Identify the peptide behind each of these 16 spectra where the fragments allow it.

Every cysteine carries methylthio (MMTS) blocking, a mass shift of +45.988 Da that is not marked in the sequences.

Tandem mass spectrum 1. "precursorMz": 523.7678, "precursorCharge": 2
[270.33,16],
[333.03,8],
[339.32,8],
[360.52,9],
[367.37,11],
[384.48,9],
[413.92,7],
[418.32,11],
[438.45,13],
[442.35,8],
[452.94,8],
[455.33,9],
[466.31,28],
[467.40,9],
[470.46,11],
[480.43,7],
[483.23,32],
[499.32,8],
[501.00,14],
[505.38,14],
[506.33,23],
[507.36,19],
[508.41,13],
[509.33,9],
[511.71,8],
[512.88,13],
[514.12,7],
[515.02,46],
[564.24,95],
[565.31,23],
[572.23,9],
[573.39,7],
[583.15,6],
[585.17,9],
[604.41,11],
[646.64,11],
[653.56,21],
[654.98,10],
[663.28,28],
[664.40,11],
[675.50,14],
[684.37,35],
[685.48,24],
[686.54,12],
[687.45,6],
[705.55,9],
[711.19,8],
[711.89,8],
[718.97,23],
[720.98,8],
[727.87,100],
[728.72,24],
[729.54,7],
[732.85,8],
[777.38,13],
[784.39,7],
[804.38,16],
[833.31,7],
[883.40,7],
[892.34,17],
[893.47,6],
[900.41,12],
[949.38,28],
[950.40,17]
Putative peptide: not identified

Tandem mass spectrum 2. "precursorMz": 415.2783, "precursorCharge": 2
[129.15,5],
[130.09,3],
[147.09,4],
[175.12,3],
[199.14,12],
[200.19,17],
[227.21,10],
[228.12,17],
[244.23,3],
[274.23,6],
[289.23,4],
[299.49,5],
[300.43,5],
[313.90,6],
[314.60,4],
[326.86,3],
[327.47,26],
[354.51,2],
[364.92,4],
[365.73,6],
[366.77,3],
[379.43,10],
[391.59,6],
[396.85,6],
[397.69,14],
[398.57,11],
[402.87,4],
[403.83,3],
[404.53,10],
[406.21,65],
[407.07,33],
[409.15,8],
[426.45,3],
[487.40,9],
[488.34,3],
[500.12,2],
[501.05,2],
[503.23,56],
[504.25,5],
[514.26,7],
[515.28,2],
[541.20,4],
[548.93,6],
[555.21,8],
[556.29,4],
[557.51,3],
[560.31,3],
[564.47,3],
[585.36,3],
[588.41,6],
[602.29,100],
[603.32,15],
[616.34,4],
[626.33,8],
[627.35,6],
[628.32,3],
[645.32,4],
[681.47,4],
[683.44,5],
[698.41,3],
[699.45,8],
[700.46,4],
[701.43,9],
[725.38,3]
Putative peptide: KVVEVKK
ID confidence: tentative
Fragment assignments: 147.09 [y1], 200.19 [a2], 228.12 [b2], 406.21 [precursor-H2O^2+], 503.23 [y4], 504.25 [y4 isotope], 555.21 [b5], 602.29 [y5], 603.32 [y5 isotope], 701.43 [y6]

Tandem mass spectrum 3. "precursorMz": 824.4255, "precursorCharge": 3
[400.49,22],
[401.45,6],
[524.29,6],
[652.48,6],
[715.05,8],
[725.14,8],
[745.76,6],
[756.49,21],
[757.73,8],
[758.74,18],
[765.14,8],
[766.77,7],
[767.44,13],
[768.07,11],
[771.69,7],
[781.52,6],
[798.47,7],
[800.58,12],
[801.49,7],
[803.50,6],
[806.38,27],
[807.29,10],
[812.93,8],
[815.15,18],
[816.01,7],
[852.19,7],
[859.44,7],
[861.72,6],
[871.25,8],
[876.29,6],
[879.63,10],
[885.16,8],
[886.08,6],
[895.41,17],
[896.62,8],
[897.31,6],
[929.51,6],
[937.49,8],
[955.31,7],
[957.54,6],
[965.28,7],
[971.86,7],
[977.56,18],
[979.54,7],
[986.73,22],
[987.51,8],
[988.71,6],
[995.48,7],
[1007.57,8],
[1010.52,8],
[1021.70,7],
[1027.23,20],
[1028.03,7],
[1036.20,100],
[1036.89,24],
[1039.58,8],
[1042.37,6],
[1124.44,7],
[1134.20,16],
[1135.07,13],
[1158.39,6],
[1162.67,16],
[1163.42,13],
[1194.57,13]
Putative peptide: not identified

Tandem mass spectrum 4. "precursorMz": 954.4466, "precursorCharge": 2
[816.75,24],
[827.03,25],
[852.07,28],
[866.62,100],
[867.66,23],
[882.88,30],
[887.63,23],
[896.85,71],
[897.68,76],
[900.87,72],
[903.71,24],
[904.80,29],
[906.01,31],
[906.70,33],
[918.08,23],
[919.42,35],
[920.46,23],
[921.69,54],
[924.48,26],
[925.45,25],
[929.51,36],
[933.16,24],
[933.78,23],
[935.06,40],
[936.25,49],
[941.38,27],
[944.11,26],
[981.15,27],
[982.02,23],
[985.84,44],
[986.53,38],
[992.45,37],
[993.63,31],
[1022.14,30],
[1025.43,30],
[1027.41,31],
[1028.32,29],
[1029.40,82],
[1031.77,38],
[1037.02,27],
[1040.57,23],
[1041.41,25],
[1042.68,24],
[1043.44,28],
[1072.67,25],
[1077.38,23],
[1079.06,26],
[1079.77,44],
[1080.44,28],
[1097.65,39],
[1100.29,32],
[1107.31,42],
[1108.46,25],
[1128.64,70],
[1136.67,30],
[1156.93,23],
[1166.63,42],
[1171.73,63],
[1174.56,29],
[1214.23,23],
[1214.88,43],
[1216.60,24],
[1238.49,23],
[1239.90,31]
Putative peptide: none found

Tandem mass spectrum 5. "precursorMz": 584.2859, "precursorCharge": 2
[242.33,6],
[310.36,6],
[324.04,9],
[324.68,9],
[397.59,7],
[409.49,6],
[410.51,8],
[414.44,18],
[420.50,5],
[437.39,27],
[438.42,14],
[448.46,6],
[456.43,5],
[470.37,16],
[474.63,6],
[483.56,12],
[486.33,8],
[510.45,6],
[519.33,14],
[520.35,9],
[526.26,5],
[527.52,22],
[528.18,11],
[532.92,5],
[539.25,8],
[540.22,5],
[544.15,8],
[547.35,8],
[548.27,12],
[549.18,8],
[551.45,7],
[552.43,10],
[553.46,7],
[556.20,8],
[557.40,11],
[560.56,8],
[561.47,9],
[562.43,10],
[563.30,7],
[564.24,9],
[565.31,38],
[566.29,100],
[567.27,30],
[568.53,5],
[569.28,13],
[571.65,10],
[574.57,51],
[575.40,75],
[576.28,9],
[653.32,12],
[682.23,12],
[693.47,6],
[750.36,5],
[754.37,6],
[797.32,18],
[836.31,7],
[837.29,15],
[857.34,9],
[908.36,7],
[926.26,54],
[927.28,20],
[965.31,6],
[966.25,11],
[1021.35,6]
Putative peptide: LKEDGNNSYK
ID confidence: fairly confident
Fragment assignments: 486.33 [b4], 526.26 [b5-NH3], 575.40 [precursor-H2O^2+], 682.23 [y6], 754.37 [b7-NH3], 797.32 [y7], 908.36 [y8-H2O], 926.26 [y8], 927.28 [y8 isotope], 1021.35 [b9]

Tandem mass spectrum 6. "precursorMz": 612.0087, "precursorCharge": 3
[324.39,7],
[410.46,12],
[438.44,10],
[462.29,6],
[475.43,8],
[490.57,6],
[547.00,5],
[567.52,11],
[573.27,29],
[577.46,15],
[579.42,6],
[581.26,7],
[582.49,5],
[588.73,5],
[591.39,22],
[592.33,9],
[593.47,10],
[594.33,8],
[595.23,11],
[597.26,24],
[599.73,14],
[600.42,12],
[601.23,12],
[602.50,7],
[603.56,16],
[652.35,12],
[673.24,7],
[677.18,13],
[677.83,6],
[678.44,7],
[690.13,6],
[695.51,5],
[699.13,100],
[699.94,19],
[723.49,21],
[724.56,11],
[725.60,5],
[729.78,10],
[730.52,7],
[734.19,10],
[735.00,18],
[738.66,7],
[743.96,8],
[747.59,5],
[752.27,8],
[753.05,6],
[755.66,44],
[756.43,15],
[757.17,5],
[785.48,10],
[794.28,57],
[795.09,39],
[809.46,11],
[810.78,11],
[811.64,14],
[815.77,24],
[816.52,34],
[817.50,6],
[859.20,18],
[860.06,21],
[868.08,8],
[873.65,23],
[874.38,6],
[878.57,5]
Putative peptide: unknown

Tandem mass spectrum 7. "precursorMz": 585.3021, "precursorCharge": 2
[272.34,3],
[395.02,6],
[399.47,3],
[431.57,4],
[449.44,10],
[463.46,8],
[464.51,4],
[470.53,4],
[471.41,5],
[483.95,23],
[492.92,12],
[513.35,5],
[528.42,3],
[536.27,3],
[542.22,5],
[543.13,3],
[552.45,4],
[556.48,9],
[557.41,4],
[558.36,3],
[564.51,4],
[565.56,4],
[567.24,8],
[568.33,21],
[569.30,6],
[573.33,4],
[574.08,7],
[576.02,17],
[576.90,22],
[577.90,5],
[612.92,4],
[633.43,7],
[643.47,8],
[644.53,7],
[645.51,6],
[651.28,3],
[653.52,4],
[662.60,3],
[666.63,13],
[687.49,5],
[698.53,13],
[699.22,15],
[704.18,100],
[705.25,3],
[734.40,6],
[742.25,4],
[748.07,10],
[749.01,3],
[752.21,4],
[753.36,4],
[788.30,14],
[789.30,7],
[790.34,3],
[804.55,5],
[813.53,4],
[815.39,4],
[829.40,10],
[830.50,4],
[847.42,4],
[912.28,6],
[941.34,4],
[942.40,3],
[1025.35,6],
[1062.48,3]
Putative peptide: not identified

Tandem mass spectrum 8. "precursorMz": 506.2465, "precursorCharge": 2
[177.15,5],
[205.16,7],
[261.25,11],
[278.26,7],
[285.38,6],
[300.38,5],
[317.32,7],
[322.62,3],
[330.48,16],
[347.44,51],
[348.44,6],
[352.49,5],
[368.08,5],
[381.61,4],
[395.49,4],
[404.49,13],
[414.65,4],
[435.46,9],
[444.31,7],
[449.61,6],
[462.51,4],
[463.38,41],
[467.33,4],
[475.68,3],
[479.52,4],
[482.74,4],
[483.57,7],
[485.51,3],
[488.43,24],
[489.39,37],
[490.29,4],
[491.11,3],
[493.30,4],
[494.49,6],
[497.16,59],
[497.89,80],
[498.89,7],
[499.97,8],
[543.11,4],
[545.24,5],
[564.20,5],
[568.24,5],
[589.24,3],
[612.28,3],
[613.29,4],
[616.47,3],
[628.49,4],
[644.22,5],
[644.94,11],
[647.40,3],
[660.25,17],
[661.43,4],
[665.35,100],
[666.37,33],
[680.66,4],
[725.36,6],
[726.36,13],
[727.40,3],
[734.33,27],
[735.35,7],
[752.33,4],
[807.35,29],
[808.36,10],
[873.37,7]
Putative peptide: no reliable match

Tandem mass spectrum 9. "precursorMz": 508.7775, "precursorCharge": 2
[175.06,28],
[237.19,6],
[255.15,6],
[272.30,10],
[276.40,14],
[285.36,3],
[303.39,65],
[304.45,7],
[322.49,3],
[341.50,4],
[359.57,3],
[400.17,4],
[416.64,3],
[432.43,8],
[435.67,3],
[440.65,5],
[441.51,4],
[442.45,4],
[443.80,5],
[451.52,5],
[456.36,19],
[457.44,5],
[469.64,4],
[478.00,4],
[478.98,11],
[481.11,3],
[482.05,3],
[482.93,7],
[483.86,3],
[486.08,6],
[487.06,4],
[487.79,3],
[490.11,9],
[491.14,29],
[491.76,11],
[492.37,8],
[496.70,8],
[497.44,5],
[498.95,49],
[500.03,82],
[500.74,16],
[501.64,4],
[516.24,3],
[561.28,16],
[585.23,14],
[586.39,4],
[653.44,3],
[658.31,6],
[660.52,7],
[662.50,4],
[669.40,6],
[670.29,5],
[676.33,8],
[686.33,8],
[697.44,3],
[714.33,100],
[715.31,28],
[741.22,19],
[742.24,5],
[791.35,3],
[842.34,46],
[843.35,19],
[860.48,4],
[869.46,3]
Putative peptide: LARDEEKR
ID confidence: fairly confident
Fragment assignments: 175.06 [y1], 272.30 [y4-H2O^2+], 303.39 [y2], 432.43 [y3], 456.36 [b4], 457.44 [b4 isotope], 500.03 [precursor-H2O^2+], 561.28 [y4], 585.23 [b5], 586.39 [b5 isotope], 658.31 [y5-H2O], 676.33 [y5], 686.33 [a6], 697.44 [b6-NH3], 714.33 [b6], 715.31 [b6 isotope], 842.34 [b7], 843.35 [b7 isotope]

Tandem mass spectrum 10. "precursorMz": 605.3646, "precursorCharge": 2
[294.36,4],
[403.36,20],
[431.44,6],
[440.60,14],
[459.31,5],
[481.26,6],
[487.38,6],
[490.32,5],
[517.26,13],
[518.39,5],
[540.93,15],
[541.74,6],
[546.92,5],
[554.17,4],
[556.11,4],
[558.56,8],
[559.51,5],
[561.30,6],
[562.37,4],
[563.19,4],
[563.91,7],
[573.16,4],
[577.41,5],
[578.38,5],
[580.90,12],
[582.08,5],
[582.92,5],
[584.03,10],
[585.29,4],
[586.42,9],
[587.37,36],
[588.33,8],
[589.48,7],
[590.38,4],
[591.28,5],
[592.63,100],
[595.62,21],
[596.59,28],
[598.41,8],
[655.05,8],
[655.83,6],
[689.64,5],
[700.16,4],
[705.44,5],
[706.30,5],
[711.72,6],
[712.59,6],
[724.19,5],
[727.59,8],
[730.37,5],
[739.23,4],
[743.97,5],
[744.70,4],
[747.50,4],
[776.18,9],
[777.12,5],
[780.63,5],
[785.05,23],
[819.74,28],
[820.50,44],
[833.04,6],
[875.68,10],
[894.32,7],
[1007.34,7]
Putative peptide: no confident match

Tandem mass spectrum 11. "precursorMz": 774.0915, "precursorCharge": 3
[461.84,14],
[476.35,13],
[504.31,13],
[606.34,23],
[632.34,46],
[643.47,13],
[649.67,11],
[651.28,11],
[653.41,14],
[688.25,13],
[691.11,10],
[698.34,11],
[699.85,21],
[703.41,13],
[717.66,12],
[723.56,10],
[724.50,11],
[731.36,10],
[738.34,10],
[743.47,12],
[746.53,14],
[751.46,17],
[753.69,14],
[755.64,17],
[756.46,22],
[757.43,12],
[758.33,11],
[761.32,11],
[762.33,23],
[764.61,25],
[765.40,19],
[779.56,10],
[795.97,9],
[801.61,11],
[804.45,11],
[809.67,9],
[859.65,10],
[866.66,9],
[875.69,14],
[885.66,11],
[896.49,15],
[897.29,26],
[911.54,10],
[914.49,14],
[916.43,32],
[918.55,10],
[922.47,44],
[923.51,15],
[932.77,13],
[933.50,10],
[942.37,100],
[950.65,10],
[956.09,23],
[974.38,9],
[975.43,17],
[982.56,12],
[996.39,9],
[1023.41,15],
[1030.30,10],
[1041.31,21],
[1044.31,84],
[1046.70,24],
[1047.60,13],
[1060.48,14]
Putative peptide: ISFEILREPVITPSGITYER
ID confidence: doubtful
Fragment assignments: 649.67 [b11^2+], 703.41 [b6], 731.36 [y13^2+], 738.34 [y6], 809.67 [y14^2+], 859.65 [b7], 922.47 [y8], 923.51 [y8 isotope], 1023.41 [y9], 1060.48 [y18^2+]

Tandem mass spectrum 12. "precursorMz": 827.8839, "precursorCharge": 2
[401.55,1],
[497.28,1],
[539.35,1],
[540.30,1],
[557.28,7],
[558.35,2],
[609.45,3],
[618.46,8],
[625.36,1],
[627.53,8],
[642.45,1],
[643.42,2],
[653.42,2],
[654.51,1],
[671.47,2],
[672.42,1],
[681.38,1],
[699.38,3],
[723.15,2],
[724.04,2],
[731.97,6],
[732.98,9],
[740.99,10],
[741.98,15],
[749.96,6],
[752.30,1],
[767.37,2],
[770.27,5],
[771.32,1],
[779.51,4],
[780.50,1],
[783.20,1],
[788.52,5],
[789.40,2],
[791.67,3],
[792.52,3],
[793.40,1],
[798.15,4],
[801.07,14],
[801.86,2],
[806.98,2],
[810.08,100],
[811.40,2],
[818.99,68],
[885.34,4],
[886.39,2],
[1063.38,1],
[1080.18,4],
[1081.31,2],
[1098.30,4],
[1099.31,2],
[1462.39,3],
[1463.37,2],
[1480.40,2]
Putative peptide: GDGGDRPDRGDRPER
ID confidence: fairly confident
Fragment assignments: 557.28 [y4], 558.35 [y4 isotope], 618.46 [y10-H2O^2+], 627.53 [y10^2+], 732.98 [y13-H2O^2+], 740.99 [b14^2+], 741.98 [y13^2+], 770.27 [b8], 771.32 [b8 isotope], 818.99 [precursor-H2O^2+], 885.34 [y7], 886.39 [y7 isotope], 1098.30 [b11], 1099.31 [b11 isotope], 1462.39 [b14-H2O], 1463.37 [b14-H2O isotope]

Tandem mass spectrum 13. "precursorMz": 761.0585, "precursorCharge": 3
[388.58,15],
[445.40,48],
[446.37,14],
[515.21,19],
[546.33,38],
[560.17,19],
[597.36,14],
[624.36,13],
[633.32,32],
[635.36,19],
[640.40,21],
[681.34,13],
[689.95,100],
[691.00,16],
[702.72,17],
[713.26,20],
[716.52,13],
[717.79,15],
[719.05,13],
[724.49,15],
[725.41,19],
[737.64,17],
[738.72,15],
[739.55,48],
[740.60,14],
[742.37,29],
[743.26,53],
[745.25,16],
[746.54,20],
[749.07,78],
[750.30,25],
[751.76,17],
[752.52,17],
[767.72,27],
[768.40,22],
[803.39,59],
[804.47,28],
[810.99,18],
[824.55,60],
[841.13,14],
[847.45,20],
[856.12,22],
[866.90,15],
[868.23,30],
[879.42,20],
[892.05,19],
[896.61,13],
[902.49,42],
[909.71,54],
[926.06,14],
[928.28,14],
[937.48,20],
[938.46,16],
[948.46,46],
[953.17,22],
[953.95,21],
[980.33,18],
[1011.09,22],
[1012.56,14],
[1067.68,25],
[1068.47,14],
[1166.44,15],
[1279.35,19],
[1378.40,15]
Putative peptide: no reliable match

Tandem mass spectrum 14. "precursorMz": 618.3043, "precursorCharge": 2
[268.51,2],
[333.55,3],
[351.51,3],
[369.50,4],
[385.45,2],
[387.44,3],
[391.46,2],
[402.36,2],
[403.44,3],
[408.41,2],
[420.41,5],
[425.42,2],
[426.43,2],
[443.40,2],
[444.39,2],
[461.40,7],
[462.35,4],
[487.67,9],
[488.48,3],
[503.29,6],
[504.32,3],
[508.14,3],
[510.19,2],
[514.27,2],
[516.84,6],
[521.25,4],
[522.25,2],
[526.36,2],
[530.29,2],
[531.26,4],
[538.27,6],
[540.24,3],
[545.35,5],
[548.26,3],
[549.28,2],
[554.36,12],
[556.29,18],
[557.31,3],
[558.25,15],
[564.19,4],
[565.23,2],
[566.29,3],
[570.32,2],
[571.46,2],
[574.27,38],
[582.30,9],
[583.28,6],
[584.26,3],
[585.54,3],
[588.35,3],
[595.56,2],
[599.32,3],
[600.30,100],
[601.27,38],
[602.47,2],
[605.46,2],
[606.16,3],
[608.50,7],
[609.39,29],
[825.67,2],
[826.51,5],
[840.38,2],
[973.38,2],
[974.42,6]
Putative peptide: unassigned

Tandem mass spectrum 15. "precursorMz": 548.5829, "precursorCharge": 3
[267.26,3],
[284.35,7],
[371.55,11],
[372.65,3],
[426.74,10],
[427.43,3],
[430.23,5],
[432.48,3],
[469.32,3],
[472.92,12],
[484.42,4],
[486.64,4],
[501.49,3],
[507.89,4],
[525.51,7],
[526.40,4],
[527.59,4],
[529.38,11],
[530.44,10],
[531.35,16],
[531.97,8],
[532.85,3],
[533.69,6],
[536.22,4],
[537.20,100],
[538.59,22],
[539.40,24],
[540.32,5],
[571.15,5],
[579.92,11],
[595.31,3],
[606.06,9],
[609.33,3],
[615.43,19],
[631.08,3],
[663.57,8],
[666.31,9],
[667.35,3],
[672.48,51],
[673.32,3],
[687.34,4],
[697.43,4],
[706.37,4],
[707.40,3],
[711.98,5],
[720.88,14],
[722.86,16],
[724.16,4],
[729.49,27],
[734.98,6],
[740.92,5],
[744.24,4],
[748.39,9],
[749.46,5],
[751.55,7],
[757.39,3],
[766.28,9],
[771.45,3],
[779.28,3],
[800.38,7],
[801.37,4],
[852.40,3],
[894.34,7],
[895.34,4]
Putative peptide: WNNATITVCHSHSK
ID confidence: confident
Fragment assignments: 472.92 [y8^2+], 529.38 [y9^2+], 579.92 [y10^2+], 595.31 [y5], 615.43 [y11^2+], 672.48 [y12^2+], 729.49 [y13^2+], 744.24 [y6]

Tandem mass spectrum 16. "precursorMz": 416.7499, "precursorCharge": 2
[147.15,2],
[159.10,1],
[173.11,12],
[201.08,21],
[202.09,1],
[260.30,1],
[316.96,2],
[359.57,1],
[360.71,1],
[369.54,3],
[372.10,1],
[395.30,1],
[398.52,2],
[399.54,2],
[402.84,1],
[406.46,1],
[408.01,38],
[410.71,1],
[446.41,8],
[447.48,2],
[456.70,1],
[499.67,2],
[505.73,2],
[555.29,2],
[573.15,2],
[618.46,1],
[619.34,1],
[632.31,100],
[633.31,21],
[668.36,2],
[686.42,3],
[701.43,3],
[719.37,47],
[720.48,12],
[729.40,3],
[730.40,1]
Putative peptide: ISWSVIK
ID confidence: confident
Fragment assignments: 147.15 [y1], 173.11 [a2], 201.08 [b2], 408.01 [precursor-H2O^2+], 446.41 [y4], 447.48 [y4 isotope], 632.31 [y5], 633.31 [y5 isotope], 686.42 [b6], 701.43 [y6-H2O], 719.37 [y6], 720.48 [y6 isotope]

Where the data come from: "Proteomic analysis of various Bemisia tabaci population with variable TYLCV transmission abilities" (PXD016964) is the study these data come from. The analysed material came from Bemisia tabaci. The sample: material: whole adult insects; medium: cotton seedlings. enzyme=trypsin. MS instrument: LTQ Orbitrap Velos. The fragment scans are low resolution (about ±0.5 m/z).